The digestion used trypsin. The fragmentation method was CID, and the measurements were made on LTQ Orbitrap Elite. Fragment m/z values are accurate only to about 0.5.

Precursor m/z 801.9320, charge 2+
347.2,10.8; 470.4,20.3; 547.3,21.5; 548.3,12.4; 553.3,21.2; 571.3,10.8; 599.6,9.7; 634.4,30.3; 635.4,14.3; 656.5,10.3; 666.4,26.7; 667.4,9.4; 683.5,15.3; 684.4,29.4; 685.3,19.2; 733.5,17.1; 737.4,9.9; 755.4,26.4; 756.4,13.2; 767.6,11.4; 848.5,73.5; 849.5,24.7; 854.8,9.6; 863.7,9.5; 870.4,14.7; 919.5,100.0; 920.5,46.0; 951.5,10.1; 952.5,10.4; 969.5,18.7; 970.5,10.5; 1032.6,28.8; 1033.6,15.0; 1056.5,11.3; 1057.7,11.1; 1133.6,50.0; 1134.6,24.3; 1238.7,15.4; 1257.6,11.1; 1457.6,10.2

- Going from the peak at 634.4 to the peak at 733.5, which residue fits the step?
  Measured gap 99.1 versus residue mass 99.1: a match to valine (V).

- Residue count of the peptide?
  The peptide has 16 residues.

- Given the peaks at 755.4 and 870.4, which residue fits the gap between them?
  Subtraction gives 115.0, which matches the residue mass of aspartate (D) (115.0).

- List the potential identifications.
  AVDAITLADVSTVAEK
Confidence: secure

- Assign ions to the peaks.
  y9 (919.5), y8 (848.5), y11 (1133.6), y9 M+1 (920.5), y6 (634.4), b7 (684.4), y10 (1032.6), b7-H2O (666.4), b8 (755.4), y8 M+1 (849.5), y11 M+1 (1134.6), y5 (547.3), b6-H2O (553.3), b5 (470.4), b10 (969.5), y7 (733.5), b13-H2O (1238.7), y10 M+1 (1033.6), b9 (870.4), y6 M+1 (635.4), b8 M+1 (756.4), b11 (1056.5), y3 (347.2), b6 (571.3), b10 M+1 (970.5), a7 (656.5), b10-H2O (951.5), b8-H2O (737.4), b7-H2O M+1 (667.4)

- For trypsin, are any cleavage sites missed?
  No missed sites.

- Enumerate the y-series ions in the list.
  y3, y5, y6, y7, y8, y9, y10 and y11.

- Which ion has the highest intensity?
  The m/z 919.5 peak is y9, meaning the last 9 residues (ADVSTVAEK), charge 1+.

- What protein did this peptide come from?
  Mitochondrial-processing peptidase subunit alpha (LOC123060373, A0A3B6EBM8, Triticum aestivum), residues 460 to 475.